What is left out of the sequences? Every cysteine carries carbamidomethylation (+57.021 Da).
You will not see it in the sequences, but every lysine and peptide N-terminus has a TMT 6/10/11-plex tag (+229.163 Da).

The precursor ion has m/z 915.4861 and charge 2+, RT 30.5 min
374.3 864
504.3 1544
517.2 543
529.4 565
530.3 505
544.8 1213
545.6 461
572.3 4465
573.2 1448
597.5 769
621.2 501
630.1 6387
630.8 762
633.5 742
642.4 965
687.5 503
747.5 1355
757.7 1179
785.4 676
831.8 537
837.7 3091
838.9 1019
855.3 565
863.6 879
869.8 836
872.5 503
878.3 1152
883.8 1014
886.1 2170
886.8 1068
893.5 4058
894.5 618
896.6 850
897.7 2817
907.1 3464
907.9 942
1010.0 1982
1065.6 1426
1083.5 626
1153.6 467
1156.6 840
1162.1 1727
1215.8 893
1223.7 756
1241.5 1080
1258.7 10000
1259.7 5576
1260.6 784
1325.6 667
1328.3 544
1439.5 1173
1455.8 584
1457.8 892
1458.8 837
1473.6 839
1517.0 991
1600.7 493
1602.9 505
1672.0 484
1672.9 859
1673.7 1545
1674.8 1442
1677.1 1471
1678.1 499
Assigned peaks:
y2 +QK: 504.3
y3 +E: 633.5
y4 +N: 747.5
y9: 1258.7
y9²⁺: 630.1
y12²⁺ +GPT: 757.7
b2 +SG: 374.3
b4 +PT: 572.3
b9: 1083.5
b9-H2O: 1065.6
b4+i: 573.2
y9+i: 1259.7
Ranking:
  SGPTPPTSENEQK | very high
Modifications: only the fixed ones
Molecular formula: C72[13C]8H130N18[15N]2O28
Theoretical neutral mass: 1828.9573 Da
Precursor mass error: +0.2 ppm
Bond coverage: 6 of 12
From protein: FYN-binding protein 1 (FYB1, O15117)
Measured neutral mass: 1828.958 Da
Residues whose order the peaks leave open: P3-T4, P5-E9, Q12-K13

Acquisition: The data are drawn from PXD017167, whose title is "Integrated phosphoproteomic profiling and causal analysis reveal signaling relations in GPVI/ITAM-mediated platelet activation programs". This one is from Homo sapiens. The study maps phosphorylation signaling events during GPVI/ITAM-mediated stimulation of human platelets using a TMT-based phosphoproteomics workflow with causal inference analysis. Washed platelets from healthy donors were stimulated with the GPVI agonist CRP-XL under two conditions (with or without secondary-mediator inhibitors, both with Integrilin), and the multiplexed samples were enriched for phosphotyrosine peptides and then for phosphopeptides with TiO2. Experimental condition: material: washed platelets; clinical group: healthy; extract: phosphotyrosine immunoaffinity enriched peptides. Protease used: trypsin. Peptide fragmentation: CID. Fragment masses are of low resolution, good to about 0.5 m/z.